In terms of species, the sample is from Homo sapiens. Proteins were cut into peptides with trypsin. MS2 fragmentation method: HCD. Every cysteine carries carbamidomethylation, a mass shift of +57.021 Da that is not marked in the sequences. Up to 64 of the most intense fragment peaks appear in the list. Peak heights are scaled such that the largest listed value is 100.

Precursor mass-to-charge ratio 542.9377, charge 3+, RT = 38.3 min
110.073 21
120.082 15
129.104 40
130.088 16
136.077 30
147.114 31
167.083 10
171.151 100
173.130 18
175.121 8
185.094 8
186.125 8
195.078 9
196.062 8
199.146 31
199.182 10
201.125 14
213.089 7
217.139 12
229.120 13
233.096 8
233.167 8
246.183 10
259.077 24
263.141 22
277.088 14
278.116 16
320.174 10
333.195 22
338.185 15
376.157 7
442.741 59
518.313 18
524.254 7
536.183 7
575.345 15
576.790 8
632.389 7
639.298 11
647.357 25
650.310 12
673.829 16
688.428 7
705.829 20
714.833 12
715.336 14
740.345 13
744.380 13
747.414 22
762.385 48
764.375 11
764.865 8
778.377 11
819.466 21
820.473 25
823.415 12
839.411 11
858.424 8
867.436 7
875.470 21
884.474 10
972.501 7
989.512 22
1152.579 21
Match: VVEM(ox)YNIDEGKWK (99%)
Modified residues: oxidation on M4; Formula: C73H111N17O23S; Calculated mass: 1625.7759 Da; Precursor error: +9.4 ppm; Cleavages seen: 11 of 12; Source protein: Kelch domain-containing protein 8A (KLHDC8A, Q8IYD2); Location: 96-108; Protein's organism: Homo sapiens; Observed mass: 1625.791 Da
Assigned peaks: 147.114 y1 +K, 333.195 y2 +W, 518.313 y4 +GK, 647.357 y5 +E, 762.385 y6 +D, 875.470 y7 +I, 989.512 y8 +N, 1152.579 y9 +Y, 576.790 y9 2+, 650.310 y10 2+ +M(ox), 714.833 y11 2+ +E, 764.375 y12 2+ +V, 199.146 b2 +VV, 129.104 y1-H2O, 130.088 y1-NH3, 744.380 y6-H2O, 705.829 y11-H2O 2+, 639.298 b11-NH3 2+, 171.151 a2, 186.125 internal GK, 201.125 internal VE-CO, 229.120 internal VE, 259.077 internal EM(ox)-H2O, 277.088 internal EM(ox), 278.116 internal YN, 376.157 internal VEM(ox), 136.077 Imm-Y, 715.336 y11 2+ isotope